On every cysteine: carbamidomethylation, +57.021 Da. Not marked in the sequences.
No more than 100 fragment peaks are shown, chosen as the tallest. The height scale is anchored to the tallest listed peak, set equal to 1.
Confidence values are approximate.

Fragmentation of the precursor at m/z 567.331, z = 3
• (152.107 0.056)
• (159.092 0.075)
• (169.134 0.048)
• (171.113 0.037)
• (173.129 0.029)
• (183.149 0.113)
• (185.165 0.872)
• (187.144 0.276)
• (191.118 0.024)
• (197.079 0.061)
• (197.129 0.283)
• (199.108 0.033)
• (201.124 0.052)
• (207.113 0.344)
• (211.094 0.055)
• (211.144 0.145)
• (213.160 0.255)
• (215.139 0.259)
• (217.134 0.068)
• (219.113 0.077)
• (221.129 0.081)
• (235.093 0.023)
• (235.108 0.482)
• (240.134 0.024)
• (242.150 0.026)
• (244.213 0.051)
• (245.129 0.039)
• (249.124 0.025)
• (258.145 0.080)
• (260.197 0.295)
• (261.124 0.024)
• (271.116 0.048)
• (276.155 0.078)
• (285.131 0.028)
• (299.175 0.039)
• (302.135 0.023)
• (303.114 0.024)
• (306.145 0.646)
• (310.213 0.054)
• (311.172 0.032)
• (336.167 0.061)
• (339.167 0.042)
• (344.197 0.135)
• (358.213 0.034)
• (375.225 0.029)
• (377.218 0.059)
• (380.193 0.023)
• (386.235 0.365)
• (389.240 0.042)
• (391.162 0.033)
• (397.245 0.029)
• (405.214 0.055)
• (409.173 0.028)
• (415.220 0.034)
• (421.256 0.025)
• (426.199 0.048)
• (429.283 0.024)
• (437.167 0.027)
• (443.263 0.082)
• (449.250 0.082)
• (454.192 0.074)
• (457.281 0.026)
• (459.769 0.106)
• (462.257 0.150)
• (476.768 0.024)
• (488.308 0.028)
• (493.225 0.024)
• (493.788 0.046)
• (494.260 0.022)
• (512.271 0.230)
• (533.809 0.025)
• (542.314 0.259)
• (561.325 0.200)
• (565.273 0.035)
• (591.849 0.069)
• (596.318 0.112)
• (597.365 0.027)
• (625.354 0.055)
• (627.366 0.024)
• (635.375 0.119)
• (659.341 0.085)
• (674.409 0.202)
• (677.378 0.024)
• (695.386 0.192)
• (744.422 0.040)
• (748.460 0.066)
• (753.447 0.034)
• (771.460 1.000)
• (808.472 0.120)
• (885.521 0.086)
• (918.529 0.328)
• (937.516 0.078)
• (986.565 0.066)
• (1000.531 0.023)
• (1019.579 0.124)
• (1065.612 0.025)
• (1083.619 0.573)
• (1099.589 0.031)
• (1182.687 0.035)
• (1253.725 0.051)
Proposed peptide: LVSFAVPTHIFVIEK (prob. 99%)
PTMs: none | Monoisotopic mass: 1698.9709 Da | Share of listed intensity explained: 37% | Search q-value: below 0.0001 | Organism: Entamoeba histolytica | Observed mass: 1698.971 Da | Stretches of unproven order: L1-V2, S3-F4, E14-K15
Ion assignments:
a2	185.165
b2	213.160
y2-18	258.145
y2	276.155
internal SFA	306.145
internal PTH	336.167
y3	389.240
internal VSFA	405.214
y7^2	443.263
internal PTHI	449.250
b9^2	476.768
y4	488.308
y8^2	493.788
y9^2	542.314
p-18^3	561.325
y10^2	591.849
internal PTHIF	596.318
y11^2	627.366
y5	635.375
internal PTHIFV	695.386
y13^2	744.422
y6	748.460
y7	885.521
y8	986.565
b10	1065.612
y9	1083.619
y10	1182.687
y11	1253.725
Apparently also in the isolation window: LTFPLVSDIK (2+, m/z 566.83): b2 215.139, y2 260.197, y3 375.225, y4 462.257, y6 674.409, y7 771.460, y8 918.529, y9 1019.579

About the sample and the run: The sample was sourced from Entamoeba histolytica HM-1:IMSS. Recorded for this sample: strain: HM-1:IMSS; material: trophozoites; genotype: HA-EhRacM overexpression; treatment: DSP crosslinking; medium: BIS medium; extract: anti-HA co-immunoprecipitation eluate. Digested with trypsin. Tandem mass spectra were obtained on Orbitrap Fusion Lumos.